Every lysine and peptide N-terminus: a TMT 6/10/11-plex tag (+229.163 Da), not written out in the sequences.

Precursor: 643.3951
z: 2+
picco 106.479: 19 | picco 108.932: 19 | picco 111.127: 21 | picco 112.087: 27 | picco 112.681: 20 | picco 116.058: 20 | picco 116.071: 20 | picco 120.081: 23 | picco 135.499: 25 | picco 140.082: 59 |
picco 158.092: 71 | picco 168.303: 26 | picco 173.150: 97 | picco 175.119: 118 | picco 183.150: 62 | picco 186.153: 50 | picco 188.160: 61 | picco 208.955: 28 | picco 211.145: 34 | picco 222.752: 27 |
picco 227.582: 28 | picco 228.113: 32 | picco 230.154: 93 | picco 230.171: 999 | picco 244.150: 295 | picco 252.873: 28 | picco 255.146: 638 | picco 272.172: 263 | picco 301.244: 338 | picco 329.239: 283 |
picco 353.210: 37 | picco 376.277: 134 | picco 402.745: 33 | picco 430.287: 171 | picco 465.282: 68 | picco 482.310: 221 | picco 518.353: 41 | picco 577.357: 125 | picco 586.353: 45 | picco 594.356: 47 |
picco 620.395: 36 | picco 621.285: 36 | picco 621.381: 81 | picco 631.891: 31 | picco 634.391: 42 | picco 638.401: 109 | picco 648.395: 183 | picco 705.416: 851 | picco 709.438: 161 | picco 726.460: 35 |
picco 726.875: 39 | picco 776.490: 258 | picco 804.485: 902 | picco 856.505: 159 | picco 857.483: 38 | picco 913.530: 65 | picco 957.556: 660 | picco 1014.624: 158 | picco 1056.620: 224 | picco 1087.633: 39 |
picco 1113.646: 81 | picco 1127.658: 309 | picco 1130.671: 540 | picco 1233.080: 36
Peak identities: 112.087 imm. R-NH3; 120.081 imm. F; 158.092 y1-NH3; 175.119 y1; 183.150 PI-CO internal; 211.145 PI internal; 230.171 whole tag; 255.146 y2-NH3; 272.172 y2; 301.244 a1; 329.239 b1; 430.287 b2; 465.282 y4-NH3; 482.310 y4; 577.357 b3; 620.395 a4; 634.391 p-H2O^2; 638.401 y6; 648.395 b4; 705.416 b5; 709.438 y7; 776.490 a6; 804.485 b6; 856.505 y8; 957.556 y9; 1014.624 b8
Interpretation: VTFAGVPIPR (0.99)
Mods: only the fixed ones | Bonds covered: 8 of 9 | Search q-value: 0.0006 | Termini: one end was not made by the enzyme | Order not shown by the fragments: P7-I8

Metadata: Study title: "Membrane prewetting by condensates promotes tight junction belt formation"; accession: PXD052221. Species of origin: Canis lupus familiaris. Experimental condition: strain: MDCK-II. Proteins were cut into peptides with trypsin. Mass spectrometer: Orbitrap Fusion Lumos.